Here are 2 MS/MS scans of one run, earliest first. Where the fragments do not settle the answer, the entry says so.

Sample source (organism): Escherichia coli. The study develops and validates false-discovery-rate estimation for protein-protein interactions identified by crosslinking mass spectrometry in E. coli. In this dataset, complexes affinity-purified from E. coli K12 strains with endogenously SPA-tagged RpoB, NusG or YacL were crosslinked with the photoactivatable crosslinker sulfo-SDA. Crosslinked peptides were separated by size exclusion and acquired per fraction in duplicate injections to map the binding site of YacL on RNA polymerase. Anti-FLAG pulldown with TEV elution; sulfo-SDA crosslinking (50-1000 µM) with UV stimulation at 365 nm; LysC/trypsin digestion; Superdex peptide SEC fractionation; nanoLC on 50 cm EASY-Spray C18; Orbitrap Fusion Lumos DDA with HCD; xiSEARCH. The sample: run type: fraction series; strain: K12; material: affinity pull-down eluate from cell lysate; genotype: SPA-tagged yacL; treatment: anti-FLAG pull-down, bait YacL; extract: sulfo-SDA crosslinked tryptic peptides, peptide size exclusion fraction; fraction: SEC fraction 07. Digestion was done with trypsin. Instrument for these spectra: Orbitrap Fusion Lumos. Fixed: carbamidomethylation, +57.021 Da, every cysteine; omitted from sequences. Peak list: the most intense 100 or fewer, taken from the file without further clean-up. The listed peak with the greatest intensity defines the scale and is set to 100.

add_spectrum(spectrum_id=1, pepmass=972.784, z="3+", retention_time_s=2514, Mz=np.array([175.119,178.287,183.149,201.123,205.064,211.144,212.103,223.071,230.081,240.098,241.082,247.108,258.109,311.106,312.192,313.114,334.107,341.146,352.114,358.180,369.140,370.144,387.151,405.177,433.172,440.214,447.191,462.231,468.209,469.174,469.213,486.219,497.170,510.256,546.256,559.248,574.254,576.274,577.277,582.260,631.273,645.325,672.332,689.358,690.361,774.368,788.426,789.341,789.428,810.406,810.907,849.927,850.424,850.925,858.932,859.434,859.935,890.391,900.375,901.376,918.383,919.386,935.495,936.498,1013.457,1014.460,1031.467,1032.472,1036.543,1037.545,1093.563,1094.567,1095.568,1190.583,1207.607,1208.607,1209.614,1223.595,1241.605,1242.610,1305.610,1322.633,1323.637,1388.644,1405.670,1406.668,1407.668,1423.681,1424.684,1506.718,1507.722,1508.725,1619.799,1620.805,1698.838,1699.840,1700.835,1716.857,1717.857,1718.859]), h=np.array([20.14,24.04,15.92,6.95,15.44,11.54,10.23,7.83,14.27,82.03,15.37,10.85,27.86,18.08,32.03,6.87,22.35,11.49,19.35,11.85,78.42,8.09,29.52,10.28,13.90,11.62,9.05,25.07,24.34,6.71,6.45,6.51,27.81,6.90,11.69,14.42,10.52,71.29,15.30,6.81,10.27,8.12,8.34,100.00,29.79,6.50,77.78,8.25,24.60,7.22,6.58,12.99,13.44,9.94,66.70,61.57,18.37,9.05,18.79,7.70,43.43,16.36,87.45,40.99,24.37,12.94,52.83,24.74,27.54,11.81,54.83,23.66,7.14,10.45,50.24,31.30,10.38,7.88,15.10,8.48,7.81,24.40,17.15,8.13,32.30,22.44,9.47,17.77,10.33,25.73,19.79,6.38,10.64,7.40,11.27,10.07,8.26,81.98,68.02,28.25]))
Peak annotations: none
Proposed sequence: no confident match

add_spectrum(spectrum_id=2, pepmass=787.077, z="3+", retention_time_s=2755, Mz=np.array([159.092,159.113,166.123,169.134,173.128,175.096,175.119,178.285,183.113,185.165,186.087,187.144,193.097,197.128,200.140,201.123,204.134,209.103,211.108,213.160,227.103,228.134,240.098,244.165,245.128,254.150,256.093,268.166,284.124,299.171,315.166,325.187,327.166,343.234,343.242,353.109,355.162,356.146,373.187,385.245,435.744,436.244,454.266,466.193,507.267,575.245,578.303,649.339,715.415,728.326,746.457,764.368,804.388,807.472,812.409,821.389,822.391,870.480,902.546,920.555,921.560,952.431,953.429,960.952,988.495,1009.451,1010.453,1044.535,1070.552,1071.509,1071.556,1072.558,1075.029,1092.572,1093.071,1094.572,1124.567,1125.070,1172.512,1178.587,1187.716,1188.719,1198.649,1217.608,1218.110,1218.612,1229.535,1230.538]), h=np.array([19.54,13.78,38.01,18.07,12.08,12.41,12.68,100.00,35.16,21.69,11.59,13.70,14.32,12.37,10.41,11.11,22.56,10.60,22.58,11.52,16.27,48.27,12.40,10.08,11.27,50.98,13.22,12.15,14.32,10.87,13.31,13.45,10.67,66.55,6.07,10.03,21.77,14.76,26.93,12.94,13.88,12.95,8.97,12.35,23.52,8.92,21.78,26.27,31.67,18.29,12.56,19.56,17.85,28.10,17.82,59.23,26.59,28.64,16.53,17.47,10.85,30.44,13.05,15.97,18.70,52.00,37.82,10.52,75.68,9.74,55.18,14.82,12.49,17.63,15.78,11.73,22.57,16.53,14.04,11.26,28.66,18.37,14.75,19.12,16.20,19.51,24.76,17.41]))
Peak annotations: none
Proposed sequence: unidentified